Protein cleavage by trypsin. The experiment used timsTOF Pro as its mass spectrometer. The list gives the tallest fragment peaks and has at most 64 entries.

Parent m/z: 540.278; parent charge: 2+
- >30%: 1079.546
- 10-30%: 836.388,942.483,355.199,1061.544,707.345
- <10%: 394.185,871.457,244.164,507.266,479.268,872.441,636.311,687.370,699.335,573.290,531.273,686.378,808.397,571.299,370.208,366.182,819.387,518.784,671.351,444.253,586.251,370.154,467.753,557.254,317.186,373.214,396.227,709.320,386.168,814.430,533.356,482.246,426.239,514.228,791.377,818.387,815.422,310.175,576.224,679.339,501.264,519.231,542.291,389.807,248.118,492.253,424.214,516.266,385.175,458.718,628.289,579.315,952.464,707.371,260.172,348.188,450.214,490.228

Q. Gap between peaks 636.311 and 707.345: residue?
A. The residue matching the gap of 71.034 is alanine (A), residue mass 71.037.

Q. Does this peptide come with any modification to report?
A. No, nothing to report.

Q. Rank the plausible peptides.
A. HAGQIEAEPK
Probability: 99%

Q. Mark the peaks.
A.
ion	m/z
y2	244.164
y3	373.214
y4	444.253
y5	573.290
y6	686.378
y7	814.430
y8	871.457
y9	942.483
b4	394.185
b5	507.266
b6	636.311
b7	707.345
b8	836.388
y3-H2O	355.199
y4-H2O	426.239
b3-H2O	248.118
b8-H2O	818.387
b9-NH3^2	458.718
a8	808.397
parent-H2O^2	531.273
parent	1079.546
internal AGQI	370.208

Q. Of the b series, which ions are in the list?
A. b4, b5, b6, b7 and b8.